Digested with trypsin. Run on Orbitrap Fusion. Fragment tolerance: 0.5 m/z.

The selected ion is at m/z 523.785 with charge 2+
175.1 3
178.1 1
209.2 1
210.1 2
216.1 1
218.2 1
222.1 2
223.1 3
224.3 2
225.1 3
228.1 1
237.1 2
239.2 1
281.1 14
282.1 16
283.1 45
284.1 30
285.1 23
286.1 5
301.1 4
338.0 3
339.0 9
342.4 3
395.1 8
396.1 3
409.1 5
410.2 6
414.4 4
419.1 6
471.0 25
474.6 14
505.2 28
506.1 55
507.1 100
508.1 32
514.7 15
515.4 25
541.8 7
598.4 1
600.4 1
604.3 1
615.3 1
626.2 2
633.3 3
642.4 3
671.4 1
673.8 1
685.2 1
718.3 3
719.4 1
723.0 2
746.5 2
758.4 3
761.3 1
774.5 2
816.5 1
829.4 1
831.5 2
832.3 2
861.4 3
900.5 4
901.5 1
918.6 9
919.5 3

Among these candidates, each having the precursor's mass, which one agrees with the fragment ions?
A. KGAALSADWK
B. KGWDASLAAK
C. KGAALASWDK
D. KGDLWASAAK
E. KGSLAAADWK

Candidate D. Matched b and y fragment ions: 5 for A, 8 for B, 5 for C, 13 for D and 4 for E.

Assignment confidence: firm
Annotated peaks: b3-H2O+ at 283.1, b3+ at 301.1, b4+ at 414.4, precursor-H2O++ at 514.7, y6+ at 633.3, b7+ at 758.4, y8+ at 861.4, y9+ at 918.6, y9+ isotope at 919.5